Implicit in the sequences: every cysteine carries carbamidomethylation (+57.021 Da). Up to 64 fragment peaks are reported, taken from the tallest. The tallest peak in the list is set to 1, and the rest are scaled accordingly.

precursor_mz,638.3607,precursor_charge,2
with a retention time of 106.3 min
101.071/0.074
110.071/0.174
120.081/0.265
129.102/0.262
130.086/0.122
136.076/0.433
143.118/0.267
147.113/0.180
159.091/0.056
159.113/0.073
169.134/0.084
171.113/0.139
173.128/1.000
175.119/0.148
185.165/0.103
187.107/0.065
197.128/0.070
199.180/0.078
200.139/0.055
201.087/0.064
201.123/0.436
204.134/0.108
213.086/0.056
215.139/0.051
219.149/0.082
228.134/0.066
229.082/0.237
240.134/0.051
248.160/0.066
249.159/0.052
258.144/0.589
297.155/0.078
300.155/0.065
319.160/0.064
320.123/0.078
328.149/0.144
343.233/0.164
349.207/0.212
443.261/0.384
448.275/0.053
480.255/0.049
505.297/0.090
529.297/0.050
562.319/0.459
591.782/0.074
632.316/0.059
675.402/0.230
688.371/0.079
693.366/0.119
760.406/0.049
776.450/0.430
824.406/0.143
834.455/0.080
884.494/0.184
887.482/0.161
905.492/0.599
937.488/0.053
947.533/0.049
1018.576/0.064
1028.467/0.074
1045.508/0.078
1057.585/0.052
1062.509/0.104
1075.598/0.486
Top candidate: SLGIETLGGVTTK
Posterior probability: 99%
Share of listed intensity explained: 59% | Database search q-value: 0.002 | Order not shown by the fragments: S1-L2
Explained peaks: 147.113 is y(1), 248.160 is y(2), 349.207 is y(3), 448.275 is y(4), 505.297 is y(5), 562.319 is y(6), 675.402 is y(7), 776.450 is y(8), 905.492 is y(9), 1018.576 is y(10), 1075.598 is y(11), 201.123 is b(2), 258.144 is b(3), 129.102 is y(1)-H2O, 130.086 is y(1)-NH3, 887.482 is y(9)-H2O, 1057.585 is y(11)-H2O, 529.297 is y(11)-H2O++, 240.134 is b(3)-H2O, 173.128 is a(2), 143.118 is internal-LG-CO, 171.113 is internal-LG, 197.128 is internal-TL-H2O, 215.139 is internal-TL, 228.134 is internal-LGG, 300.155 is internal-GIE

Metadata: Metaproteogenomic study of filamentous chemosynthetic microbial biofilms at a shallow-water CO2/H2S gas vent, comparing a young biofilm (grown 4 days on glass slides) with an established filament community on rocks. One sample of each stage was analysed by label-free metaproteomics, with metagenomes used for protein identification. Experimental condition: organism: microbial mat metagenome (Epsilon- and Gammaproteobacteria); material: filamentous microbial biofilm; setting: shallow-water marine gas vent, about 3 m depth; extract: total protein, Laemmli buffer and urea, in-gel trypsin digest; method: label-free nanoLC-MS/MS, C18, Q Exactive HF, data-dependent acquisition. Enzymatic digestion was performed using trypsin.